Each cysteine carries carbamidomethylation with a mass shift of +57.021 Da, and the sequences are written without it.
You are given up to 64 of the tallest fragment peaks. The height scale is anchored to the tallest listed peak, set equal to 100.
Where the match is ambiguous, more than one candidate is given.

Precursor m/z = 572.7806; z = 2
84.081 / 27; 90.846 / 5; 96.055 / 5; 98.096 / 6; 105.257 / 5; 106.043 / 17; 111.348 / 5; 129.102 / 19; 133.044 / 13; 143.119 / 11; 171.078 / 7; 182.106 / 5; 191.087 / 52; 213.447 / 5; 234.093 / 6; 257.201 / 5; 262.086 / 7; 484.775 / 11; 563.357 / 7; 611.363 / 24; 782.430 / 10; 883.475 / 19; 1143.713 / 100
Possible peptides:
* CTTGNPNRPK - probable, 90%
Modified residues: only the fixed ones | Elemental formula: C45H77N17O16S | Calculated monoisotopic mass: 1143.5455 Da | Mass error: +1.0 ppm | Intensity explained: 34% | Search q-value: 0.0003 | From protein: Alkaline phosphatase (phoA2, A0ABY3Z2N8) | Organism: Streptomyces rimosus | Order not shown by the fragments: C1-T2, G4-N5, P6-K10
Peak labels:
84.081 / 27 [imm K-NH3]; 90.846 / 5 [?]; 96.055 / 5 [?]; 98.096 / 6 [?]; 105.257 / 5 [?]; 106.043 / 17 [?]; 111.348 / 5 [?]; 129.102 / 19 [y1-H2O]; 133.044 / 13 [a1]; 143.119 / 11 [?]; 171.078 / 7 [?]; 182.106 / 5 [?]; 191.087 / 52 [?]; 213.447 / 5 [?]; 234.093 / 6 [a2]; 257.201 / 5 [?]; 262.086 / 7 [b2]; 484.775 / 11 [?]; 563.357 / 7 [?]; 611.363 / 24 [y5]; 782.430 / 10 [y7]; 883.475 / 19 [y8]; 1143.713 / 100 [?]

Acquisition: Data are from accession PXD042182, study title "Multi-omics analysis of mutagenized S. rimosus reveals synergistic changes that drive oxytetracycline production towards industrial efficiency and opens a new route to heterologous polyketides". Source organism: Streptomyces rimosus subsp. rimosus. Sample conditions: material: cells. Digested with trypsin. Instrument of acquisition: Q Exactive HF. Processing: isotope clusters collapsed and converted to charge 1; other peaks left as measured.